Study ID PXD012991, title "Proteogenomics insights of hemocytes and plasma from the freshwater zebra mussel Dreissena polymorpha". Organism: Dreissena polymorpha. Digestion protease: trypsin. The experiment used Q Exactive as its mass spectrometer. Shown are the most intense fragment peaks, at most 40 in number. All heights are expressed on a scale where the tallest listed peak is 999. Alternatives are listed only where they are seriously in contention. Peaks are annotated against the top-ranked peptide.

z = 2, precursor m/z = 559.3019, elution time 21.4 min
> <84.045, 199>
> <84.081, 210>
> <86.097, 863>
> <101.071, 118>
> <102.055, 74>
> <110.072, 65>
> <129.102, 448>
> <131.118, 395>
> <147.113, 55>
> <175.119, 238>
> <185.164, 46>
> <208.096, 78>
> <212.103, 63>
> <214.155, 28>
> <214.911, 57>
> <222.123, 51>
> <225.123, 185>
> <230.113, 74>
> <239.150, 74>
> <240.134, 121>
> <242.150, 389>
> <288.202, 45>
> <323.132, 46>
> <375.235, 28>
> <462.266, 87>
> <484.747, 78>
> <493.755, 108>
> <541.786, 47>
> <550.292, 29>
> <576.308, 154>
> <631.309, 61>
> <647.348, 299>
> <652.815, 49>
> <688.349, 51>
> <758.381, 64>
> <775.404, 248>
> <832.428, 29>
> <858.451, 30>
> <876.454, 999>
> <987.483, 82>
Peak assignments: 84.05 = Imm-Q-NH3 | 86.10 = Imm-L/I | 101.07 = Imm-Q | 175.12 = y1 | 212.10 = int(QT-H2O) | 214.16 = a2 | 225.12 = b2-NH3 | 230.11 = int(QT) | 242.15 = b2 | 288.20 = y2 | 375.24 = y3 | 462.27 = y4 | 493.76 = y9-H2O++ | 550.29 = parent-H2O++ | 576.31 = y5 | 647.35 = y6 | 758.38 = y7-NH3 | 775.40 = y7 | 858.45 = y8-H2O | 876.45 = y8 | 987.48 = y9-NH3
Possible peptides:
- LQTQANSSIR	confident, 99%
Modified residues: none
Monoisotopic mass: 1116.5887 Da
Mass error: +0.5 ppm
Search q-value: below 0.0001
Source protein: K Homology domain-containing protein (DPMN_129122, A0A9D4H8G3)
Position in protein: 69-78
Organism: Dreissena polymorpha
Neutral mass: 1116.589 Da